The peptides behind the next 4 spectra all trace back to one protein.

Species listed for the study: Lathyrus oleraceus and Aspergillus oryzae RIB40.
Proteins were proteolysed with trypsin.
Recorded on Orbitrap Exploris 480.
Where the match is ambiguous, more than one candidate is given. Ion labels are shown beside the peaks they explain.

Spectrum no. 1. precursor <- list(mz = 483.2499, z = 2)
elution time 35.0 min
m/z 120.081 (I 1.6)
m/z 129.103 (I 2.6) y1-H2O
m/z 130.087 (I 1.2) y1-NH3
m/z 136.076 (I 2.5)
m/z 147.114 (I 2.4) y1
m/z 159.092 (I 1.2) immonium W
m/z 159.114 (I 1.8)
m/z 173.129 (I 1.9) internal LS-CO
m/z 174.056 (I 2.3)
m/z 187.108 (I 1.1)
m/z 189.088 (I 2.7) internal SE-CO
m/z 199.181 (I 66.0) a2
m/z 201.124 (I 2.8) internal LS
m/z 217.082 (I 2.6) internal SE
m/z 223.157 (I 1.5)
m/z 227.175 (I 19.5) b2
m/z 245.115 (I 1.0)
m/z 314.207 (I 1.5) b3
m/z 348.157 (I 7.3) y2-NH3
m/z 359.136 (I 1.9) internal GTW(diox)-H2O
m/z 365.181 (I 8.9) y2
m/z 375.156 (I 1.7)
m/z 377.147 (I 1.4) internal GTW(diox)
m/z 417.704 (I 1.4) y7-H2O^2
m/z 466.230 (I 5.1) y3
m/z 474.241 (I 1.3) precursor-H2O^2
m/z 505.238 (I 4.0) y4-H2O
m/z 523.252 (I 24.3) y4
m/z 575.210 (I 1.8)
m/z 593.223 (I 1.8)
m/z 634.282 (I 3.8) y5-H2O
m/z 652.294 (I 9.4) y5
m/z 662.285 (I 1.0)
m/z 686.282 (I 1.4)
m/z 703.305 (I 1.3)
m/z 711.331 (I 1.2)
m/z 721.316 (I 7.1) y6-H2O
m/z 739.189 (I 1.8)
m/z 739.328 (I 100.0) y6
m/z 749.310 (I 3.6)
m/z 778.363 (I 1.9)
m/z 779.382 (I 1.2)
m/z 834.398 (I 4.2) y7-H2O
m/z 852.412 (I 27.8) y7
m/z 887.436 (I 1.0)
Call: ILSEGTW(diox)K
Match confidence: fairly confident

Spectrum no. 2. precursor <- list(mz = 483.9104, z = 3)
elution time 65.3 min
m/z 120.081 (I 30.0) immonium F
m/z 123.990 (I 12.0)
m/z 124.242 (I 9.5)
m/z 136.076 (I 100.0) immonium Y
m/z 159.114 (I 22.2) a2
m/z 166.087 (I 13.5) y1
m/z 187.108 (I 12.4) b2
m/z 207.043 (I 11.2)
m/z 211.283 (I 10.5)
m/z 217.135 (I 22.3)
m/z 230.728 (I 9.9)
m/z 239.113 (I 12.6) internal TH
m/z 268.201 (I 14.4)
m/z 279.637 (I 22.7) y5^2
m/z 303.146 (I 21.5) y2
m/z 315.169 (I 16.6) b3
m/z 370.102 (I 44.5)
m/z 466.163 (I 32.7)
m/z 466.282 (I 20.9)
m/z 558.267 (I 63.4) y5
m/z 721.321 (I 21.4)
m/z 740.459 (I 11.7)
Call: SVQVAPFYPGTHF
Match confidence: confident

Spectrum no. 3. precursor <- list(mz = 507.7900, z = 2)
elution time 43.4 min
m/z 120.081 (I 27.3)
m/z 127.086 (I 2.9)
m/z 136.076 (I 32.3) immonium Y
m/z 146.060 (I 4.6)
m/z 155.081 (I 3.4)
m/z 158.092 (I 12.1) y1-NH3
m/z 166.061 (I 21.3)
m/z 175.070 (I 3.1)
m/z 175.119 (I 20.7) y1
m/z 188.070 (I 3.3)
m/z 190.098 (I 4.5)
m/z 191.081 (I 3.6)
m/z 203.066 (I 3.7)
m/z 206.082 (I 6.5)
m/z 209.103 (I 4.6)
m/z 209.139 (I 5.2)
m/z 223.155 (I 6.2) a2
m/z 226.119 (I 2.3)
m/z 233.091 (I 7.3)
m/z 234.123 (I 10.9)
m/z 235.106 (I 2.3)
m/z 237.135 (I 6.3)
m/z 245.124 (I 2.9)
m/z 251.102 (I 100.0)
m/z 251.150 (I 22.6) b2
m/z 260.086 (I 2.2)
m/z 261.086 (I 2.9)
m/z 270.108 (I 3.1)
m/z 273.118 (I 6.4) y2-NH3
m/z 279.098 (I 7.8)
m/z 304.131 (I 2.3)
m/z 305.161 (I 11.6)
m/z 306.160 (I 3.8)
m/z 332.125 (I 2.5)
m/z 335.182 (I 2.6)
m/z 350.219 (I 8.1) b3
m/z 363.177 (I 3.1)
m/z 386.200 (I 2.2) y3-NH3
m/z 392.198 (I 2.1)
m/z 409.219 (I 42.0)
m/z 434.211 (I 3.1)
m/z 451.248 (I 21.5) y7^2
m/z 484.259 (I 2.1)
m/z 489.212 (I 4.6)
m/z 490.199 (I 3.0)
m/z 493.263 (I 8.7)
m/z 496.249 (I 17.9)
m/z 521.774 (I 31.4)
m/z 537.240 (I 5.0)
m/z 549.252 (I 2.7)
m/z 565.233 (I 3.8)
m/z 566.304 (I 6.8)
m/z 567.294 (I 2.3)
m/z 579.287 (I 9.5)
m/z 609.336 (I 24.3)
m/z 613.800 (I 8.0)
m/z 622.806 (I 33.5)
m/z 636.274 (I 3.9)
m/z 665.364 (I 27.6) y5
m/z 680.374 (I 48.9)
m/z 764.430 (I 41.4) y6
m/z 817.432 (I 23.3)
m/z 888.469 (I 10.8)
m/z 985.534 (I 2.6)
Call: IHVVYLDR
Match confidence: confident

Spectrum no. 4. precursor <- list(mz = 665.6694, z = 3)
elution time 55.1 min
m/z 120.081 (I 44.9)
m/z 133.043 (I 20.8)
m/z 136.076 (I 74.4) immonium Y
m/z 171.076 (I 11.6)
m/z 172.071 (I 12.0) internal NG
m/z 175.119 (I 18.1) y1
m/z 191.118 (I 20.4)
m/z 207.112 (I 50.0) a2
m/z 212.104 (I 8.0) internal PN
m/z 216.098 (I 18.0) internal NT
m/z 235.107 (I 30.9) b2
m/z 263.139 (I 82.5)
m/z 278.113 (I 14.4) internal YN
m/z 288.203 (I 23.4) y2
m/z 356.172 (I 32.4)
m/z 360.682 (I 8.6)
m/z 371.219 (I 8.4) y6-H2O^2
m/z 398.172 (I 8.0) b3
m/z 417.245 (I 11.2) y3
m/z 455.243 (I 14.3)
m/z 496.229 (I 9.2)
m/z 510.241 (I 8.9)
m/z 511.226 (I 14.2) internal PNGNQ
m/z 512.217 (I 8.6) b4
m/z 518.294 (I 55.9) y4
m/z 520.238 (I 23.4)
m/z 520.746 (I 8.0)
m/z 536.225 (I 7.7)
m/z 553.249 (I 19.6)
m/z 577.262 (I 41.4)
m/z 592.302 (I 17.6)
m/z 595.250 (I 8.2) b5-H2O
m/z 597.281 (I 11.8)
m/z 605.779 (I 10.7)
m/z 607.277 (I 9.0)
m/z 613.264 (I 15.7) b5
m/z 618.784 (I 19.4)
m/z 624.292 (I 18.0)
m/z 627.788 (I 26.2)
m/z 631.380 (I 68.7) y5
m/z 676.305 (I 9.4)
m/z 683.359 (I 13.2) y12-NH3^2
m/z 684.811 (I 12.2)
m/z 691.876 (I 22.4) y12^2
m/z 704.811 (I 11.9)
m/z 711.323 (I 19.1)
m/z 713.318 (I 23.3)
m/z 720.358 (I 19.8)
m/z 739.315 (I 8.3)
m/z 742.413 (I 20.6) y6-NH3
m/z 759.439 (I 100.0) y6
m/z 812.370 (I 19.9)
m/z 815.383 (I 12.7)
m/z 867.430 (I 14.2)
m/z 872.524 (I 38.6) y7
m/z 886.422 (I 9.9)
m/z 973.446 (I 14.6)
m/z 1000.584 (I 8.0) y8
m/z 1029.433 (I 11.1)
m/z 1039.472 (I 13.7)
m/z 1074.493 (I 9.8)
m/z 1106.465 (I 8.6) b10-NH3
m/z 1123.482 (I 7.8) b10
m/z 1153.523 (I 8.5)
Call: AYYNTPNGNQLQITEIR
Match confidence: confident

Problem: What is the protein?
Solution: SspA (sspA, C5H8J4, Aspergillus oryzae).

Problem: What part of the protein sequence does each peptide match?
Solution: IHVVYLDR (75-82), ILSEGTWK (92-99), AYYNTPNGNQLQITEIR (134-150), SVQVAPFYPGTHF (252-264).

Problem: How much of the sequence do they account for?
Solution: A total of 46 of 305 residues (15%).